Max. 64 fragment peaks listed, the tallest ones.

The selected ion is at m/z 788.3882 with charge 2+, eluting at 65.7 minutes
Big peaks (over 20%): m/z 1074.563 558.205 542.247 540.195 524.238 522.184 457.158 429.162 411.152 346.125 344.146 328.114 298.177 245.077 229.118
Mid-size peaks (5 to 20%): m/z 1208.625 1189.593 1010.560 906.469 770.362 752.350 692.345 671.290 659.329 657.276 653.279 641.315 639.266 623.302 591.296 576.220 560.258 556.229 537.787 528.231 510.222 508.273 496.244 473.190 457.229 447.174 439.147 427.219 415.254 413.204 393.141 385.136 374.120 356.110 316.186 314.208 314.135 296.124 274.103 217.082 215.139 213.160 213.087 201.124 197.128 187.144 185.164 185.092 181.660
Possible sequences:
  SGEIDPATLTPM[+15.9949]TAR	very likely, 90%
Modifications: oxidation on M12
Elemental formula: C65H110N18O25S
Theoretical neutral mass: 1574.7610 Da
Precursor error: +0.5 ppm
Cleavages seen: 6 of 14
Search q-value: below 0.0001
Protein match: Probable transcriptional regulatory protein (Rv1167c, O50423)
Organism: Mycobacterium tuberculosis
Marked peaks:
274.103	b3
537.787	y10++
591.296	y5
692.345	y6
906.469	y8
1010.560	y10-CH4SO
1074.563	y10
1189.593	y11

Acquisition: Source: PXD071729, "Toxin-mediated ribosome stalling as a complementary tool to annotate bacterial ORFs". The specimen is from Mycobacterium tuberculosis H37Rv. The digest was prepared with trypsin. Which instrument? Orbitrap Eclipse.